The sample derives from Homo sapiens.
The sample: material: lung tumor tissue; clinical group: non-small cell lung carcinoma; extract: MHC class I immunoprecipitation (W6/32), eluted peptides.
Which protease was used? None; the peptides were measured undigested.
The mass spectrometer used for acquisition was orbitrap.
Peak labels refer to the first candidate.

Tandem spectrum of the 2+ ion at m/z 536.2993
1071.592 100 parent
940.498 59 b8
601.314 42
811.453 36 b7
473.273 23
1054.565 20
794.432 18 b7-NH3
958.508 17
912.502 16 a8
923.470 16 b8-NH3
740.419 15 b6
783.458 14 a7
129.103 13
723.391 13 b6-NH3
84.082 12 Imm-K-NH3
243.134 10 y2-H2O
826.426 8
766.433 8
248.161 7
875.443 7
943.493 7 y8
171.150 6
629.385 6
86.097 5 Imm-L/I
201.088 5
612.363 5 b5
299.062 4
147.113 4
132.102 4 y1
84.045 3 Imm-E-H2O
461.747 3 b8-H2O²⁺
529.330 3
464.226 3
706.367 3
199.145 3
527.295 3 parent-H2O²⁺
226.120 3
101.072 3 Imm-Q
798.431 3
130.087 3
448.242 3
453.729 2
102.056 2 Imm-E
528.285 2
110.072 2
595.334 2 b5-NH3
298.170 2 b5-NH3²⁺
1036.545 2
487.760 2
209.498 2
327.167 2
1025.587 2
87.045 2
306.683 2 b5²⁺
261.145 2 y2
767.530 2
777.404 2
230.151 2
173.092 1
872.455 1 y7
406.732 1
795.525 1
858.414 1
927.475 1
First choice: KARQQQAEL
Probability correct: 99%
Modifications: none; Molecular formula: C44H78N16O15; Precursor error: +0.7 ppm; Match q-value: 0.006; Protein match: Protein Dr1 (DR1, Q01658); Residues: 128-136; Protein's organism: Homo sapiens; Measured neutral mass: 1070.584 Da; Residues whose order the peaks leave open: R3-Q5